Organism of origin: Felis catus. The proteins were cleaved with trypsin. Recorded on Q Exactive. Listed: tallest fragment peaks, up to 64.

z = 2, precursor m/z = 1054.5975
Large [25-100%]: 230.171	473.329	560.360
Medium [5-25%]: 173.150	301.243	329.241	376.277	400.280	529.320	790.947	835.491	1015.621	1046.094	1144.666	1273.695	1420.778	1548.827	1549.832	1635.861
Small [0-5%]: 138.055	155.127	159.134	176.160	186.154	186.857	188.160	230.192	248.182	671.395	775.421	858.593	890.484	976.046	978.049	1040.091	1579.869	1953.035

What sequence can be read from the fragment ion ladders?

Neutral mass 2107.180 Da (precursor m/z 1054.5975, 2+).

y ladder (C-terminus first), start = water + proton (19.018):
y1 376.277: +357.259 = K(+229.16)
y2 473.329: +97.052 = P
y3 560.360: +87.031 = S
y5 835.491: +275.131 = maybe F + Q; order not shown
y ion 1579.869: +744.378 = a gap that this step does not resolve
Final y -> MH+: 528.32 = maybe L/I + W, after taking off the terminal +229.16; order not shown

b ions, from the N-terminus, starting at a proton (1.007):
b1 329.241: +328.234 = V with the terminal +229.16
b2 400.280: +71.039 = A
b3 529.320: +129.040 = E
b5 1015.621: +486.301 = maybe E + K(+229.16); order not shown
b6 1144.666: +129.045 = E
b7 1273.695: +129.029 = E
b8 1420.778: +147.083 = F
b9 1548.827: +128.049 = Q
b10 1635.861: +87.034 = S
End of the b ladder to MH+ - H2O: 454.32 = maybe K(+229.16) + P; order not shown

The steps fix (tmt)-VAE[486.301 Da]EEFQSPK(tmt), where a mass stands for residues that they leave open.

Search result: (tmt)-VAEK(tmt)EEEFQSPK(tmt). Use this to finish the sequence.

Gap 486.301 -> K(tmt)E (486.300)
Whole peptide: calculated 2107.177 Da, measured 2107.180.

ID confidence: 0.99
Fragment annotation: {"y1": 376.277, "y2": 473.329, "y3": 560.360, "y5": 835.491, "y9": 1579.869, "y11 2+": 890.484, "b1": 329.241, "b2": 400.280, "b3": 529.320, "b5": 1015.621, "b6": 1144.666, "b7": 1273.695, "b8": 1420.778, "b9": 1548.827, "b10": 1635.861, "y4-NH3": 671.395, "a1": 301.243, "precursor-NH3 2+": 1046.094, "tag ion": 230.171, "b9 isotope": 1549.832}